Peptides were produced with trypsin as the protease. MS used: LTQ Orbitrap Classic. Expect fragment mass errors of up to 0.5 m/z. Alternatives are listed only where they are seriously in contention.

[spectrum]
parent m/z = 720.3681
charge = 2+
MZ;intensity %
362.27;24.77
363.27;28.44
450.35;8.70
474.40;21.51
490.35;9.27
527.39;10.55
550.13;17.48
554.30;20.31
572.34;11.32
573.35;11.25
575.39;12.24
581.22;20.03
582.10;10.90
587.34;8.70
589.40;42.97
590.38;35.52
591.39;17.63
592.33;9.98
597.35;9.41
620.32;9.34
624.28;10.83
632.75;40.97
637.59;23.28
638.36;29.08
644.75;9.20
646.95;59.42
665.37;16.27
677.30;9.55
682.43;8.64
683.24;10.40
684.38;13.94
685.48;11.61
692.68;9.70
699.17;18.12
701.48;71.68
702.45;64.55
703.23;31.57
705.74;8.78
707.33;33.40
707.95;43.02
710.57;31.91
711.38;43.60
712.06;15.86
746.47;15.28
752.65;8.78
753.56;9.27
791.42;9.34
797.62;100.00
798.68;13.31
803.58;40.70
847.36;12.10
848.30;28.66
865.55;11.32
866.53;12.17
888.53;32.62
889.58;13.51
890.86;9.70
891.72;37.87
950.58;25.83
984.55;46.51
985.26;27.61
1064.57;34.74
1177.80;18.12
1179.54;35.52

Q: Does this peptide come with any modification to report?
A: Negative.

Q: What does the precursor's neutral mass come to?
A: Computed: 1438.722 Da. Method: (m/z − 1.00728) × 2.

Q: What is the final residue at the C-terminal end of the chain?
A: E = glutamate.

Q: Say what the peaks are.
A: 474.40 is y4, 575.39 is y5 +T, 632.75 is y6 +G, 746.47 is y7 +N, 803.58 is y8 +G, 950.58 is y9 +F, 1064.57 is y10 +N, 1177.80 is y11 +L, 589.40 is y11²⁺, 490.35 is b4, 637.59 is b5 +F, 865.55 is b8 +GNG, 1179.54 is b11 +TGR, 646.95 is b12²⁺ +I, 620.32 is b5-NH3, 791.42 is b7-NH3, 711.38 is p-H2O²⁺

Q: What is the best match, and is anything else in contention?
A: VYLNFGNGTGRIE [99%]